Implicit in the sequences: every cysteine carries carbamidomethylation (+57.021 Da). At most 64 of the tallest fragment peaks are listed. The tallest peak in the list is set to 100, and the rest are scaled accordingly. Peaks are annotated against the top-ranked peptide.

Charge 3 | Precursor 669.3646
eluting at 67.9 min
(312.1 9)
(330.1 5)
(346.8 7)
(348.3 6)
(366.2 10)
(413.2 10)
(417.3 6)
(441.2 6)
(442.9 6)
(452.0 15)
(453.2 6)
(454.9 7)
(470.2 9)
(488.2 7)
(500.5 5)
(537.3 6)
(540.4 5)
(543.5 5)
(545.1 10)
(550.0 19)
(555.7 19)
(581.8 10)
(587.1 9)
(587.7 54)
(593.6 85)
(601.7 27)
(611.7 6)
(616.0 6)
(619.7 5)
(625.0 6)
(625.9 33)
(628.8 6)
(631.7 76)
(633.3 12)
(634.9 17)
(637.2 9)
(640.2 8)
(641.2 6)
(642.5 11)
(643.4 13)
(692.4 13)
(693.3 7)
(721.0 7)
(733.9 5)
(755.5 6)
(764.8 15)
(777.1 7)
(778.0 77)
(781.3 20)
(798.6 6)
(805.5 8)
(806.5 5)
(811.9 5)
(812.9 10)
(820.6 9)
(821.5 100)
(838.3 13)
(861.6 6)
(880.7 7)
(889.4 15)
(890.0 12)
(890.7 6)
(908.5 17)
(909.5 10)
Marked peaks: y3 +ERI (417.3) | y5 +FK (692.4) | y6 +E (821.5) | y7 +S (908.5) | y15++ (889.4) | b3 +DIH (366.2) | b7 (805.5) | b8++ +P (452.0) | b10++ +PV (550.0) | b16+++ (625.9) | b11++ or y15+++ (593.6) | y5 isotope (693.3) | b7 isotope (806.5) | y7 isotope (909.5)
First choice: DIHSPRVPPVSEFKERI - 99%
Mods: none
Theoretical neutral mass: 2005.0745 Da
Error: -1.3 ppm
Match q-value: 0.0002
From protein: Probable 5-methyltetrahydropteroyltriglutamate--homocysteine methyltransferase (met26, Q9UT19)
Protein positions: 701-717
Organism: Schizosaccharomyces pombe
Neutral mass: 2005.072 Da
Order not fixed by the main ion series: D1-I2, S4-V7, P9-V10, F13-K14, E15-R16

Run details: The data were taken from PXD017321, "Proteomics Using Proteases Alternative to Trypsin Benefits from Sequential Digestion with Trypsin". The material is from Schizosaccharomyces pombe OY26. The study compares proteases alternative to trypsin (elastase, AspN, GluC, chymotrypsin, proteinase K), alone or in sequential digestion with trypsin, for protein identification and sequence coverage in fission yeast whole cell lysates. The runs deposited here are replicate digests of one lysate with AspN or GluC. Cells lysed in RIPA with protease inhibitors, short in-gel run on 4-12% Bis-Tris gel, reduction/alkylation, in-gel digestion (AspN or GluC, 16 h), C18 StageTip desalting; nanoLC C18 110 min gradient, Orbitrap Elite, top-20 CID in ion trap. Digested with Asp-N. Fragmentation by CID; spectra measured on LTQ Orbitrap Elite. Fragment m/z values are accurate only to about 0.5.